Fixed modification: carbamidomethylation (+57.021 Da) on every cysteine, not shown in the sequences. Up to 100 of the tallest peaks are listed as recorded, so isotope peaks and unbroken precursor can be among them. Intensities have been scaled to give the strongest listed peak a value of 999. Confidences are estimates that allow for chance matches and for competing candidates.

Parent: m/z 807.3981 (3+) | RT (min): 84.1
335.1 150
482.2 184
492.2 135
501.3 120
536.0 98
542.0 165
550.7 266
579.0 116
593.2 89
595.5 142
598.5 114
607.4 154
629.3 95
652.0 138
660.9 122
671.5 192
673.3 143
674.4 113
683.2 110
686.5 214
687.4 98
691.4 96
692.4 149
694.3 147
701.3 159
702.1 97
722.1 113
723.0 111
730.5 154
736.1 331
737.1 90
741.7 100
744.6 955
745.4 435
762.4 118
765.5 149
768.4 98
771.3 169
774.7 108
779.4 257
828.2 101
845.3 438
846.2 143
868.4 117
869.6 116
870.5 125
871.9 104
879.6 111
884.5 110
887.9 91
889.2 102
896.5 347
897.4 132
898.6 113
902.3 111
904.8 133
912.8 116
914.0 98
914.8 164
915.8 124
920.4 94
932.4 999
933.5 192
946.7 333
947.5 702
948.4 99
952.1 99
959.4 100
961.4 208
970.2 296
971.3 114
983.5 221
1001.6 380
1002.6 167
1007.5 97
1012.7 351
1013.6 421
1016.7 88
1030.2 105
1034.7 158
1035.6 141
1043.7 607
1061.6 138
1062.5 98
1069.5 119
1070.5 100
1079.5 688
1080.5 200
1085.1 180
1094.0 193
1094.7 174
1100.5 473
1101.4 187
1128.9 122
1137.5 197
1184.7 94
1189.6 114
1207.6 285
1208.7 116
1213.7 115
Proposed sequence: DLHSTFNSVVLQFSTDFFTSK
Posterior probability: 99%
Next best: nothing close
PTMs: none
Formula: C111H162N26O35
Precursor error: +1.2 ppm
Explained intensity: 40%
Backbone bonds with an ion: 13 of 20
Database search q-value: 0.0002
Neutral mass: 2419.172 Da
Stretches of unproven order: D1-F6, N7-S8, T15-D16
Annotated peaks: y3 = 335.1, y4 = 482.2, b9++ = 501.3, b11++ = 607.4, y5 = 629.3, y11++ = 660.9, b12++ = 671.5, b6 = 701.3, b13-H2O++ = 736.1, y7 = 845.3, y7 iso1 = 846.2, b16++ = 896.5, b8 = 902.3, y8 = 932.4, y8 iso1 = 933.5, b17++ = 970.2, b9-H2O = 983.5, b9 = 1001.6, b9 iso1 = 1002.6, b18++ = 1043.7, y9 = 1079.5, y9 iso1 = 1080.5, b19++ = 1094.0, b10 = 1100.5, b10 iso1 = 1101.4, b20++ = 1137.5, y10 = 1207.6, y10 iso1 = 1208.7

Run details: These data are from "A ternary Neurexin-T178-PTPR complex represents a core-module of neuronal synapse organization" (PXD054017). Species listed for the study: Mus musculus and Rattus norvegicus. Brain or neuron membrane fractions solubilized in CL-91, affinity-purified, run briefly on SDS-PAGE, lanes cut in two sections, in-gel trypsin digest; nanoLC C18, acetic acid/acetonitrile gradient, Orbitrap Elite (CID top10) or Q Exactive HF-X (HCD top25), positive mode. Recorded for this sample: material: brain membrane fraction; treatment: affinity purification with anti-NRX1-3; method: Orbitrap Elite, CID top10. Proteolytic enzyme: trypsin. How were the ions fragmented? By CID. Fragment masses are of low resolution, good to about 0.5 m/z.